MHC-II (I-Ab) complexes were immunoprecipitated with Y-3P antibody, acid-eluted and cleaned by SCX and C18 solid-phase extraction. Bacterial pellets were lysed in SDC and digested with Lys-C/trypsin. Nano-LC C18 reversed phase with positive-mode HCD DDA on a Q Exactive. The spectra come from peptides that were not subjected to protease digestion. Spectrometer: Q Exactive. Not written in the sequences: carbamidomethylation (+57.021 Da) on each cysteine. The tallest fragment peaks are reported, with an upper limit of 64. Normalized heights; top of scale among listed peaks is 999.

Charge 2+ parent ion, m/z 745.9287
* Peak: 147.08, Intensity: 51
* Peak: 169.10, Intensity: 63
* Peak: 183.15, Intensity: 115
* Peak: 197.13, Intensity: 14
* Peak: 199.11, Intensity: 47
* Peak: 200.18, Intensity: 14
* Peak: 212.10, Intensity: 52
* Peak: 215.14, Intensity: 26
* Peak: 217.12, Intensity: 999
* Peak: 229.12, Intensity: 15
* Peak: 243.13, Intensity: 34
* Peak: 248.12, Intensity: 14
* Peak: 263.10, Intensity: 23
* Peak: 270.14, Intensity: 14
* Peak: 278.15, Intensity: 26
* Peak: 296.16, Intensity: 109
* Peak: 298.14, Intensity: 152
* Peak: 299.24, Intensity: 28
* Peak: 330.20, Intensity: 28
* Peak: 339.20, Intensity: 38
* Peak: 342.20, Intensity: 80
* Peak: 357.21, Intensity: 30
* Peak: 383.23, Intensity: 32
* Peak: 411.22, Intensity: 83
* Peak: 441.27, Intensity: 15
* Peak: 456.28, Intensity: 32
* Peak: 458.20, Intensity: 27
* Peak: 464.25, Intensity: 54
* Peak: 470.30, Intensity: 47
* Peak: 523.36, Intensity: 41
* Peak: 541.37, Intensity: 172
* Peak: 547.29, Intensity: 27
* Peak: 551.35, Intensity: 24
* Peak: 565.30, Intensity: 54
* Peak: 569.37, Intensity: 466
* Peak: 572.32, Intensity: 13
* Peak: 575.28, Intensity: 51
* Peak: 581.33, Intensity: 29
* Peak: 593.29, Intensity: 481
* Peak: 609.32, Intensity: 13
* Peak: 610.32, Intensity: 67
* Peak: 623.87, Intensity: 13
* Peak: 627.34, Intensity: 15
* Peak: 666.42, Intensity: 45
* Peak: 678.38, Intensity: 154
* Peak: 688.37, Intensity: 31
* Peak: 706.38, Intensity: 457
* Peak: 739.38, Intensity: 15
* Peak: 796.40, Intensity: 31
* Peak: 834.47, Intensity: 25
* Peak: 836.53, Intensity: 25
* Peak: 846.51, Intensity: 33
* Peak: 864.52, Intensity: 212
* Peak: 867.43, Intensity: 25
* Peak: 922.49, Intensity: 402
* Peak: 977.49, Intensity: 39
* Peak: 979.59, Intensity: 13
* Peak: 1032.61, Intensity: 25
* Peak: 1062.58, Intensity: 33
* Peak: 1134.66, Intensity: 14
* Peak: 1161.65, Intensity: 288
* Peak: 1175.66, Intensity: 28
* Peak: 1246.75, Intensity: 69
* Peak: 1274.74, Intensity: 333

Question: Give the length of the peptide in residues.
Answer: The peptide has 14 residues.

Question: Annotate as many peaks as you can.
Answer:
| m/z | ion |
|---|---|
| 217.12 | y(2) +PT |
| 330.20 | y(3) +I |
| 627.34 | y(6) +PAE |
| 922.49 | y(9) +PPT |
| 357.21 | b(3) +KVE |
| 470.30 | b(4) +L |
| 569.37 | b(5) +V |
| 666.42 | b(6) +P |
| 864.52 | b(8) +PT |
| 1032.61 | b(10) +PA |
| 1161.65 | b(11) +E |
| 581.33 | b(11)++ |
| 1274.74 | b(12) +I |
| 199.11 | y(2)-H2O |
| 609.32 | y(6)-H2O |
| 339.20 | b(3)-H2O |
| 551.35 | b(5)-H2O |
| 846.51 | b(8)-H2O |
| 572.32 | b(11)-H2O++ |
| 200.18 | a(2) |
| 541.37 | a(5) |
| 836.53 | a(8) |
| 1246.75 | a(12) |
| 169.10 | internal PA |
| 197.13 | internal VP |
| 215.14 | internal EL-CO |
| 229.12 | internal VE |
| 243.13 | internal EL |
| 270.14 | internal TPA |
| 278.15 | internal PPT-H2O |
| 296.16 | internal PPT |
| 298.14 | internal PAE |
| 342.20 | internal VEL |
| 411.22 | internal PAEI |
| 441.27 | internal VELV |
| 464.25 | internal PPTPA |
| 593.29 | internal PPTPAE |

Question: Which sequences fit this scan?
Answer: KVELVPPTPAEIPT (very high, 99%)

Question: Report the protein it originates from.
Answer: ATP synthase F(0) complex subunit g, mitochondrial (Atp5mg, Q9CPQ8, Mus musculus), residues 35 to 48.

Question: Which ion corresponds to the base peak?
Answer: The peak at m/z 217.12 comes from y(2), that is, the last 2 residues (PT), charge 1+.

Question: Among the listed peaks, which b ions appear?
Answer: b3, b4, b5, b6, b8, b10, b11 and b12.

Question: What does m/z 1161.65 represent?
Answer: Peak m/z 1161.65 -> b(11): the first 11 residues (KVELVPPTPAE), charge 1+.